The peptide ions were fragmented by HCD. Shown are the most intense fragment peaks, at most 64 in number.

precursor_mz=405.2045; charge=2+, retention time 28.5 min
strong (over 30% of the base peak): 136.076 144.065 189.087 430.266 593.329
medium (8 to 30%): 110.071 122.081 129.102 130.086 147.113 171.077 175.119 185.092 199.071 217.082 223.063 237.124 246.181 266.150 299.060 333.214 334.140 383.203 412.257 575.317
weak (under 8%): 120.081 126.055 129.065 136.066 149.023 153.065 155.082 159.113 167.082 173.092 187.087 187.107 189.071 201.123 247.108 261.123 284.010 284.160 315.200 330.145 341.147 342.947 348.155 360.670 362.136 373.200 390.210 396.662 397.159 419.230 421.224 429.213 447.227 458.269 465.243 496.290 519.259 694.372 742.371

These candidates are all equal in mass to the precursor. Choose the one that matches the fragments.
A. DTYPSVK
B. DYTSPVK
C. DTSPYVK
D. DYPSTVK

It is A, DTYPSVK. Count the b and y ions that match: 7 for A, 4 for B, 5 for C and 3 for D.

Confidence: 99%
Annotation:
ion	m/z
y1-H2O	129.102
y1-NH3	130.086
imm Y	136.076
y1	147.113
int. SV-CO	159.113
int. PS-H2O	167.082
int. PS	185.092
int. SV	187.107
a2	189.087
b2-H2O	199.071
b2	217.082
y2	246.181
int. YP	261.123
int. PSV-H2O	266.150
int. PSV	284.160
y3-H2O	315.200
int. YPS-H2O	330.145
y3	333.214
int. YPS	348.155
b3-H2O	362.136
y4-H2O	412.257
y4	430.266
int. YPSV	447.227
y5-H2O	575.317
y5	593.329
y6	694.372